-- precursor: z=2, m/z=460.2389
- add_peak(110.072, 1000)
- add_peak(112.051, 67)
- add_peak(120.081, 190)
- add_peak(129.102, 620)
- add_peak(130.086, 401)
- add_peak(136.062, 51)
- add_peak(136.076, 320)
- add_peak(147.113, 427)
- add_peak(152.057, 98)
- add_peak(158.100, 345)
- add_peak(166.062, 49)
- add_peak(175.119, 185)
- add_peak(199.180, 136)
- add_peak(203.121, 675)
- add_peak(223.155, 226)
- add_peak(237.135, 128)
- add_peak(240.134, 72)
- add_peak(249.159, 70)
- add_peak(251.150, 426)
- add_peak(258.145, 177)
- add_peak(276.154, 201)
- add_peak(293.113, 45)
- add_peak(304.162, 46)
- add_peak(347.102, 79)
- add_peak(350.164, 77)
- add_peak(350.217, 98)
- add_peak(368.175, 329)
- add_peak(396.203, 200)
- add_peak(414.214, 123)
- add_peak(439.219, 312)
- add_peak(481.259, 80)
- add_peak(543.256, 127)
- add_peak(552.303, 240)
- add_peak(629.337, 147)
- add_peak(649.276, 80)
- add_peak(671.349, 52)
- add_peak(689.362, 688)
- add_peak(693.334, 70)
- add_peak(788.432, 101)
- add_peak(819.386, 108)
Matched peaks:
110.072	immonium H
129.102	y(1)-H2O
130.086	y(1)-NH3
136.076	immonium Y
147.113	y(1)
203.121	a(2)
223.155	HL-CO internal
237.135	VH internal
251.150	HL internal
258.145	y(2)-H2O
276.154	y(2)
293.113	YE internal
350.164	b(3)-H2O
350.217	VHL internal
368.175	b(3)
414.214	HLY internal
439.219	y(3)
481.259	b(4)
543.256	HLYE internal
552.303	y(4)
671.349	y(5)-H2O
689.362	y(5)
788.432	y(6)
Best hit: MVHLYEK, 99%
Mods: none
Chemical formula: C42H66N10O11S
Precursor mass error: -0.1 ppm
Intensity explained: 78%
Cleavages seen: 6 of 6
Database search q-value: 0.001
Stretches of unproven order: none

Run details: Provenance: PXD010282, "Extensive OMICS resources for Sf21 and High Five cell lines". The study covers Spodoptera frugiperda and Trichoplusia ni. Enzyme used for proteolysis: trypsin. The software merged each recognised isotope cluster into one peak at charge 1.